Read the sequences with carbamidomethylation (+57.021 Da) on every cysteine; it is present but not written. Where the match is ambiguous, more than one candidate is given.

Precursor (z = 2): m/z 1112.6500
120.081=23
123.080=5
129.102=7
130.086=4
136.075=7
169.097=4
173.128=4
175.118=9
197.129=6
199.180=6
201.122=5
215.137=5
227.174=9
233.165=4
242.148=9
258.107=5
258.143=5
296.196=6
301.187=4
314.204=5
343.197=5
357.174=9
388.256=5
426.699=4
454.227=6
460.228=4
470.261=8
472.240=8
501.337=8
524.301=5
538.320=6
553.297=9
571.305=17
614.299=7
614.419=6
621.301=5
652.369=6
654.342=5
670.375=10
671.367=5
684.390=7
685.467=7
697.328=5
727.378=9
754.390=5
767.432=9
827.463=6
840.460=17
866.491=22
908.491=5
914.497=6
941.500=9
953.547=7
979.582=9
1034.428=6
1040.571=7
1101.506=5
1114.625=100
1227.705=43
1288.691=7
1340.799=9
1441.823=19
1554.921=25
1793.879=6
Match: VTLQEVLTLLPNSMALLLQK (0.99)
Mods: none | Calculated monoisotopic mass: 2223.2912 Da | Intensity explained: 63% | Backbone bonds with an ion: 11 of 19 | Species: Homo sapiens | Neutral mass: 2223.285 Da | Stretches of unproven order: V1-T2, Q4-E5, P11-A15, L18-K20
Assignments:
y1-18	129.102
y1-17	130.086
a2	173.128
int. TL-18	197.129
int. LL-28	199.180
b2	201.122
int. TL	215.137
int. LL	227.174
int. LQ	242.148
int. QE	258.107
y2-17	258.143
b3-18	296.196
b3	314.204
int. TLQ	343.197
int. QEV	357.174
y3	388.256
int. LQEV	470.261
int. TLQE	472.240
y4	501.337
b5-18	553.297
b5	571.305
y5	614.419
b6-18	652.369
b6	670.375
b8-18	866.491
b9-18	979.582
y10	1114.625
y11	1227.705
y12	1340.799
y13	1441.823
y14	1554.921

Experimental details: Species sampled: Homo sapiens. Conditions of this sample: run type: fraction series; strain: HEK293; material: cells; dose: 1 mg peptide; fraction: 03. Cleaved with trypsin. Dissociation method: HCD.